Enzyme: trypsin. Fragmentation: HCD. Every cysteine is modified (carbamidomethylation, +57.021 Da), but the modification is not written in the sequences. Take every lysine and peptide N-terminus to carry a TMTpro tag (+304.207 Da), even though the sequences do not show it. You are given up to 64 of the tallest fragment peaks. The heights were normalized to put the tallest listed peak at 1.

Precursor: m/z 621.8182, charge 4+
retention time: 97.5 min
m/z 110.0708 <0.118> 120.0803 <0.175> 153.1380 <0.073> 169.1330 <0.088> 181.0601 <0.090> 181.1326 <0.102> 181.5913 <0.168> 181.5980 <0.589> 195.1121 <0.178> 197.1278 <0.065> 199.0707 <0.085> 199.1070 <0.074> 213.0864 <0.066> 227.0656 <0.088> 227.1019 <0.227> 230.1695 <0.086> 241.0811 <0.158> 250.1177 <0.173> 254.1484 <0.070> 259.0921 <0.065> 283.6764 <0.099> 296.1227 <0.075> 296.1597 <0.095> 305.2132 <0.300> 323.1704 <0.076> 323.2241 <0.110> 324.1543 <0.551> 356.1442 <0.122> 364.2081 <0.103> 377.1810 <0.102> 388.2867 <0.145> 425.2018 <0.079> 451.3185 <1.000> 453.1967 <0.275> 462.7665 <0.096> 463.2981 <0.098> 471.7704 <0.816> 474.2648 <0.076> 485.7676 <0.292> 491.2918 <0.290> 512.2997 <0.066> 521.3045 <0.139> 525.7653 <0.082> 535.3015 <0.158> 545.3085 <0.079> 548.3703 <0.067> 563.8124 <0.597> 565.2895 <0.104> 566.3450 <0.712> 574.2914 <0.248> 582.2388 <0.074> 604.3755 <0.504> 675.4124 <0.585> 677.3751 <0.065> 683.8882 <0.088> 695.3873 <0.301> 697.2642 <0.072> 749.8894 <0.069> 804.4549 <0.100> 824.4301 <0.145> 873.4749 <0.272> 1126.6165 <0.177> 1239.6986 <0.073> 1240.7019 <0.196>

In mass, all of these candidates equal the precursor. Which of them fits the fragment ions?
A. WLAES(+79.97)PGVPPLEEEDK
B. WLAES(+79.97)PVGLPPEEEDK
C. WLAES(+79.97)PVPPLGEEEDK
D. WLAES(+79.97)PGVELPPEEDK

Result: B, WLAES(+79.97)PVGLPPEEEDK.

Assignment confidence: near certain, 99%
What each peak is:
254.1484,PVG internal
283.6764,y2++
305.2132,intact tag
324.1543,PPE internal
356.1442,PEE internal
451.3185,y1
453.1967,PPEE internal
463.2981,a1
491.2918,b1
525.7653,y6++
565.2895,y7-H2O++
566.3450,y2
574.2914,y7++
582.2388,PPEEE internal
604.3755,b2
675.4124,b3
677.3751,y3-H2O
695.3873,y3
697.2642,PPEEED internal
804.4549,b4
824.4301,y4
873.4749,b5-H3PO4
1126.6165,b8-H3PO4
1239.6986,b9-H3PO4